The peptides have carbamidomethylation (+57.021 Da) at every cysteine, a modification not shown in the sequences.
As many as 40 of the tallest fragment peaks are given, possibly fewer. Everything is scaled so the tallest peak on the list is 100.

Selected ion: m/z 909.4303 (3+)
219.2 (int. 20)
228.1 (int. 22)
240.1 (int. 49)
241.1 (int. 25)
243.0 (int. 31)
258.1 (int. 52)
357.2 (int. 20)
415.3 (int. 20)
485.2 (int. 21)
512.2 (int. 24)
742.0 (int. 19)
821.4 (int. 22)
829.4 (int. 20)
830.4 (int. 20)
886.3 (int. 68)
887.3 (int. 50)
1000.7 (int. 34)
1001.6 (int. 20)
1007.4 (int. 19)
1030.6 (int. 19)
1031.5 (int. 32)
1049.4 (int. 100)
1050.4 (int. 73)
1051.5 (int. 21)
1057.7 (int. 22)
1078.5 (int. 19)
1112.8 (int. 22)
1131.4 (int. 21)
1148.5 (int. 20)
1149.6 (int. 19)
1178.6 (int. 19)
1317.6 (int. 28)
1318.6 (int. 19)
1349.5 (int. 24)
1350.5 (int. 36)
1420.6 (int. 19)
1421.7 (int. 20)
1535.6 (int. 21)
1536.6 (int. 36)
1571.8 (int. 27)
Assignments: y4 (512.2), y7 (829.4), y7^2 (415.3), y8 (886.3), y9 (1049.4), y10 (1148.5), y12 (1349.5), y13 (1420.6), y14 (1535.6), y18^2 (1000.7), b2 (258.1), b4 (485.2), y2-H2O (228.1), y3-H2O (357.2), y10-NH3 (1131.4), b2-H2O (240.1), y9 13C (1050.4), y13 13C (1421.7)
Ranking:
* EQINQLTSYIDASNVYGSTEHEAR selected as M+1 (leaning, 75%)
* EQINQLTSYIDASN[Deamidated]VYGSTEHEAR (doubtful, 10%)
From protein: Peroxidasin homolog (PXDN, Q92626)
Protein positions: 901-924
Neutral mass: 2725.269 Da (M+1 peak)

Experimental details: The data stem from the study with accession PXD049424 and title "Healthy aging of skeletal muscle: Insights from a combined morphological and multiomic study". The sample was sourced from Homo sapiens. Sample details: material: skeletal muscle biopsy; clinical group: healthy (no neuromuscular disorder); extract: whole tissue protein lysate, tryptic digest. Proteins were digested with trypsin. Data were collected with HCD fragmentation on Orbitrap Fusion Lumos. Fragment tolerance: 0.5 m/z.